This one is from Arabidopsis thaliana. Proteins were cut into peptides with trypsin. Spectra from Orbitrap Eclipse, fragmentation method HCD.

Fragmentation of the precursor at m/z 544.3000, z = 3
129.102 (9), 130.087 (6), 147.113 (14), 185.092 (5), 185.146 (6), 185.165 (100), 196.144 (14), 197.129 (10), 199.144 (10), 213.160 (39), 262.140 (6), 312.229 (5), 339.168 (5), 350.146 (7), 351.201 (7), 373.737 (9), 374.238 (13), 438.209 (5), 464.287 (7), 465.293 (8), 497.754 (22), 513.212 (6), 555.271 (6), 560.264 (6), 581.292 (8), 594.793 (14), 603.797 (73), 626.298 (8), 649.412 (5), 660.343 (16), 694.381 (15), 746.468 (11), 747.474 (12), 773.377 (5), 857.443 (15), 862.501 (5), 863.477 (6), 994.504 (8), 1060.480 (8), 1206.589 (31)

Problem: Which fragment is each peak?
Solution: 129.10 (y1-H2O); 130.09 (y1-NH3); 147.11 (y1); 185.17 (a2); 199.14 (int. VV); 213.16 (b2); 262.14 (y2); 312.23 (b3); 350.15 (int. PDH); 497.75 (y8^2); 513.21 (int. PDHY); 555.27 (y9^2); 581.29 (y5); 594.79 (y10-H2O^2); 603.80 (y10^2); 626.30 (int. PDHYI); 660.34 (y11^2); 694.38 (y6); 857.44 (y7); 994.50 (y8); 1206.59 (y10)

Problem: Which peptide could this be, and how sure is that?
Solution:
- IVVIPDHYIFTADK [firm]

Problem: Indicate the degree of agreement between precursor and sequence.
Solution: Against the calculated m/z of 544.2995, the error is +0.9 ppm.